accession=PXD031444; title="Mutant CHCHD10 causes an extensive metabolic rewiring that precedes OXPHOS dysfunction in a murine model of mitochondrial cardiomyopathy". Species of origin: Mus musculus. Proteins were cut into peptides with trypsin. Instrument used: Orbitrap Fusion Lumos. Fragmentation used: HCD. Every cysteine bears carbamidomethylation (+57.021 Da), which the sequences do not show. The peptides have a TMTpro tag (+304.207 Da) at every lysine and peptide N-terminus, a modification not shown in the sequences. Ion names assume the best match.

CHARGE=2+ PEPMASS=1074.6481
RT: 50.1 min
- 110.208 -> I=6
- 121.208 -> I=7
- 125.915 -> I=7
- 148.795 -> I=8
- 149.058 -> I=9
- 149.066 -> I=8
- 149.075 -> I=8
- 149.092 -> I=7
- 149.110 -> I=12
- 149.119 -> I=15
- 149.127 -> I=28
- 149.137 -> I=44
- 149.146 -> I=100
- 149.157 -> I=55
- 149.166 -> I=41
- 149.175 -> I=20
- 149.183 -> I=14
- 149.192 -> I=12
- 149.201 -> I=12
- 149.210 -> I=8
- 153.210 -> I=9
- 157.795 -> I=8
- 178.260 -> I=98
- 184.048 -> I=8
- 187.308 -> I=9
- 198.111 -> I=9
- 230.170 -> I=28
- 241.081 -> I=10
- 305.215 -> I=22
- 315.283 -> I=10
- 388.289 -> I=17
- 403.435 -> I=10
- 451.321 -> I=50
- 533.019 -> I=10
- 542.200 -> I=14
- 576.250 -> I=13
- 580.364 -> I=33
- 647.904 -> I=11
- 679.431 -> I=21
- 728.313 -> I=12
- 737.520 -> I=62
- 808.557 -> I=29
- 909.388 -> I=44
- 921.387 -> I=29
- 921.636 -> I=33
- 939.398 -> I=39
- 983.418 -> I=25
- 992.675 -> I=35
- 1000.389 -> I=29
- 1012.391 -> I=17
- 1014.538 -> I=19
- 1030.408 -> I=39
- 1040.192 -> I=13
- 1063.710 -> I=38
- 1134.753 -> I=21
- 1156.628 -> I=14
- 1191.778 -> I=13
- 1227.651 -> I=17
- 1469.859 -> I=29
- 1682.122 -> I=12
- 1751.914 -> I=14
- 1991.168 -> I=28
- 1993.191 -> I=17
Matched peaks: 305.22 (tag ion); 451.32 (y1); 580.36 (y2); 679.43 (y3); 737.52 (b1); 808.56 (b2); 921.64 (b3); 992.68 (b4); 1014.54 (y6); 1063.71 (b5); 1134.75 (b6); 1156.63 (y8); 1191.78 (b7); 1227.65 (y9); 1469.86 (b9)
Peptide: KALAAAGYDVEK
Reliability: very strong
Modified residues: only the fixed ones
Elemental formula: C79[13C]21H165N17[15N]6O27
Calculated monoisotopic mass: 2147.2772 Da
Precursor mass error: +2.1 ppm
Bond coverage: 10 of 11